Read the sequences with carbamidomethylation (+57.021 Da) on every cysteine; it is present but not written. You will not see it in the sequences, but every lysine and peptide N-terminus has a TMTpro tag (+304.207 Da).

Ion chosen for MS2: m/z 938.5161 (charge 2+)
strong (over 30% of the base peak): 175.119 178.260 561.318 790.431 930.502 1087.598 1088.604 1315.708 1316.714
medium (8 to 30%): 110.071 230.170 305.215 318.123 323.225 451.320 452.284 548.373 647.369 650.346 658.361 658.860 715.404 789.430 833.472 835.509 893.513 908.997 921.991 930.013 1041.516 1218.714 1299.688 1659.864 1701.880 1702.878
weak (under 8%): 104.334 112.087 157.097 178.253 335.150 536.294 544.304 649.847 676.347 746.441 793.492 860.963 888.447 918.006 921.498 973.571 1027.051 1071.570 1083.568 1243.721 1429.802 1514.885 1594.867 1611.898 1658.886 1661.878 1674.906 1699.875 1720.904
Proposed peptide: FLNRHDLDLICR - 0.99
Modifications: only the fixed ones; Precursor mass error: +3.6 ppm; Matched intensity: 37%; Order not shown by the fragments: L2-R4, H5-D6
Peak labels: 110.07 (immonium H), 112.09 (immonium R-NH3), 175.12 (y1), 305.22 (tag ion), 318.12 (y2-NH3), 335.15 (y2), 452.28 (b1), 544.30 (b6(2+)), 561.32 (y4), 649.85 (b8-NH3(2+)), 658.36 (b8(2+)), 676.35 (y5), 789.43 (y6), 835.51 (b4), 1041.52 (y8), 1087.60 (b6), 1088.60 (b6 iso1), 1315.71 (b8)

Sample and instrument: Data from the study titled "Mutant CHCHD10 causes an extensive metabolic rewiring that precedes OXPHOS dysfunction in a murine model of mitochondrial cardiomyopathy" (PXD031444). Sampled organism(s): Mus musculus. The peptides result from digestion with trypsin. Instrument: Orbitrap Fusion Lumos, HCD.